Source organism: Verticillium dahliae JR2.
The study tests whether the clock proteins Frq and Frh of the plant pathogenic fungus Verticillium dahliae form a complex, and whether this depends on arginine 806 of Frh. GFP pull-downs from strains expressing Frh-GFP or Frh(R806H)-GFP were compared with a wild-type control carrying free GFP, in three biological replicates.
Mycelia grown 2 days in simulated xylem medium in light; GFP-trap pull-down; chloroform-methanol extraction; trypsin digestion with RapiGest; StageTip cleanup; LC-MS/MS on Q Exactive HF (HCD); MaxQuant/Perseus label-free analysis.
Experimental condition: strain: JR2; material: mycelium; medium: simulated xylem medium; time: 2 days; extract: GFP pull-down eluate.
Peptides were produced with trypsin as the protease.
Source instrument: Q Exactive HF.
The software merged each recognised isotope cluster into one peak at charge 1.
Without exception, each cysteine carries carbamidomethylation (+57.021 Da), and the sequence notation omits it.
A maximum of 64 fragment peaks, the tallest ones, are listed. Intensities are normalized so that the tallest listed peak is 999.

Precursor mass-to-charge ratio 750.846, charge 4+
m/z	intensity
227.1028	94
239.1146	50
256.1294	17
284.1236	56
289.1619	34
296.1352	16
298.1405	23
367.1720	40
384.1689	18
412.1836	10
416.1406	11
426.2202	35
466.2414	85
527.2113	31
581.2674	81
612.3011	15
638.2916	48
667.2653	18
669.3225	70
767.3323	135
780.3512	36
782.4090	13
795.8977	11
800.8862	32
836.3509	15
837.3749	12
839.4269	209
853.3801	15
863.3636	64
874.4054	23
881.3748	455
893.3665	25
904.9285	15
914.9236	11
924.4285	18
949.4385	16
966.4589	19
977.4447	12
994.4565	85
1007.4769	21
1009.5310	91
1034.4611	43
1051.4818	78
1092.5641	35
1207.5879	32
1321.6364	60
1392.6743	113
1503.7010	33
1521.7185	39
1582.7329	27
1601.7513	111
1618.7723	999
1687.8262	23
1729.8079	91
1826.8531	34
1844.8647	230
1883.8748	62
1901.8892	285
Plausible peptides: no confident match
Measured neutral mass: 2999.355 Da